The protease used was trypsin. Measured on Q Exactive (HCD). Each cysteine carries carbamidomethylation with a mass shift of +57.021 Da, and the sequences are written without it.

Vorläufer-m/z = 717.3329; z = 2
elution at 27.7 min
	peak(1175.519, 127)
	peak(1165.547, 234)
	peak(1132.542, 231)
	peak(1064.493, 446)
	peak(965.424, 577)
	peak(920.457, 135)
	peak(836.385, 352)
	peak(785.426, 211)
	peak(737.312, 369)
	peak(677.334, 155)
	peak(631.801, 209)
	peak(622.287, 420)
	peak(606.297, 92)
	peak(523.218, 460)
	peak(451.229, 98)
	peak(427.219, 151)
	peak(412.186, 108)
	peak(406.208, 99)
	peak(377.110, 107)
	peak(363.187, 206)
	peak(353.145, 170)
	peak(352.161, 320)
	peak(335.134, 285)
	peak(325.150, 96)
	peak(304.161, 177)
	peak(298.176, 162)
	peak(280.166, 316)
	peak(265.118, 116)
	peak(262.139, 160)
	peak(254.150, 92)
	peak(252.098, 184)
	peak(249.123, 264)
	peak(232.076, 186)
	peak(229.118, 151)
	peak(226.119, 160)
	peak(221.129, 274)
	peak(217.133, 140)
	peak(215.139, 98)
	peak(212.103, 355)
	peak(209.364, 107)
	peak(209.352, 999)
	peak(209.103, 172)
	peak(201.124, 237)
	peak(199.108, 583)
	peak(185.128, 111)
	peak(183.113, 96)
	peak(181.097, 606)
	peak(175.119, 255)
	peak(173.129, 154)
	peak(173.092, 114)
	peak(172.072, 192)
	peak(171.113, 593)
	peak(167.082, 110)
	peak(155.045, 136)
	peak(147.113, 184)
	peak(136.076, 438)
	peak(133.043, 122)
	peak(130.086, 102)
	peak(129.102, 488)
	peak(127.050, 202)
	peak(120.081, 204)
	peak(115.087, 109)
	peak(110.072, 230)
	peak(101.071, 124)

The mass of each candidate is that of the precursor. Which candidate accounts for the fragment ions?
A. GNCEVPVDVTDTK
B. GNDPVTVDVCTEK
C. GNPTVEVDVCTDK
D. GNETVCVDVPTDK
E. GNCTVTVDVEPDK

Answer: C
How many b and y ions does each candidate match? 4 for A, 3 for B, 12 for C, 5 for D and 4 for E.

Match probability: 99%
Peaks accounted for:
965.424: y8
129.102: y1-H2O
523.218: y4
1064.493: y9
622.287: y5
737.312: y6
836.385: y7
352.161: b4-H2O
280.166: PTV-H2O internal
1165.547: y10
631.801: y11^2+
363.187: y3
172.072: b2
252.098: b3-NH3
147.113: y1
353.145: b4-NH3
298.176: PTV internal
262.139: y2
427.219: PTVE internal
155.045: b2-NH3
133.043: imm. C(cam)
377.110: CTD internal
130.086: y1-NH3
451.229: b5-H2O